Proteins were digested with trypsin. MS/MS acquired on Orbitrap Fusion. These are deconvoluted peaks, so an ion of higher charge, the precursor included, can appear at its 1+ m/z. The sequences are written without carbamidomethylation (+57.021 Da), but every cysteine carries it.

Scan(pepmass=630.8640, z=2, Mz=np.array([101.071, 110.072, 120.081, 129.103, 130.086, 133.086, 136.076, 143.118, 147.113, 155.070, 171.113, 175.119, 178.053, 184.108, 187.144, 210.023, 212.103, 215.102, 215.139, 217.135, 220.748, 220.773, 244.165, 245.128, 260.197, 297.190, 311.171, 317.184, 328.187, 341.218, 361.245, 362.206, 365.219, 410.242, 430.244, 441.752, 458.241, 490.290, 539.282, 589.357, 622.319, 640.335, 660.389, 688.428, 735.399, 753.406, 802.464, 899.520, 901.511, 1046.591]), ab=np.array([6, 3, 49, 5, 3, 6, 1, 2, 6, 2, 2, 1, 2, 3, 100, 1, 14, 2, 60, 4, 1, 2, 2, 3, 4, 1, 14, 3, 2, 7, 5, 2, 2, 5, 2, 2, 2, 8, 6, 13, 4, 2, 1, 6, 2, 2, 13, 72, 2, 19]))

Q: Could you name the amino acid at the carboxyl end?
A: It is lysine (K).

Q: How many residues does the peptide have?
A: 11 residues long.

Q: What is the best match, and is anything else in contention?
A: {"TLFPNVVETLK": 0.99}

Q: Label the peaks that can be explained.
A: 120.081: imm(F) | 129.103: y1-H2O | 130.086: y1-NH3 | 147.113: y1 | 184.108: PN-CO internal | 187.144: a2 | 212.103: PN internal | 215.139: b2 | 217.135: FP-CO internal | 245.128: FP internal | 260.197: y2 | 311.171: PNV internal | 328.187: VVE internal | 361.245: y3 | 362.206: b3 | 410.242: PNVV internal | 441.752: y8-NH3++ | 458.241: FPNV internal | 490.290: y4 | 539.282: PNVVE internal | 589.357: y5 | 640.335: PNVVET internal | 688.428: y6 | 802.464: y7 | 899.520: y8 | 1046.591: y9

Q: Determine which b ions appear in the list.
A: b2 and b3.

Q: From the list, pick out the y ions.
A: y1, y2, y3, y4, y5, y6, y7, y8 and y9.

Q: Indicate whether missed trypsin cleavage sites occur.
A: There are none.

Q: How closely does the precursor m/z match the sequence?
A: The calculated m/z equals 630.8635; accordingly, the error equals +0.7 ppm.